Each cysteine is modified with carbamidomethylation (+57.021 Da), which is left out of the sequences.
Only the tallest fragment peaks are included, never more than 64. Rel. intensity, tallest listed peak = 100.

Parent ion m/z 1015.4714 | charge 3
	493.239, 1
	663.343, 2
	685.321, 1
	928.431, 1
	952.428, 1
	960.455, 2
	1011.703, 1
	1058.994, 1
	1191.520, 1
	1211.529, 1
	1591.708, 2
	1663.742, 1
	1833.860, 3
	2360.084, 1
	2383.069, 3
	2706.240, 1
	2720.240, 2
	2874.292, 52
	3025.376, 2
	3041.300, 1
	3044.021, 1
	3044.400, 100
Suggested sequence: no reliable match
Neutral mass: 3043.392 Da

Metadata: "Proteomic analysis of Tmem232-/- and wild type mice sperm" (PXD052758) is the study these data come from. The sample under study is from Mus musculus. Recorded for this sample: material: sperm from caudal epididymis; time: 8 weeks old; multiplexed genotypes: Tmem232 knockout and wild type. Enzyme used for proteolysis: trypsin. Spectra from timsTOF Pro. Peaks come from MaxQuant's processed lists, in which most multiply charged fragments are given as 1+.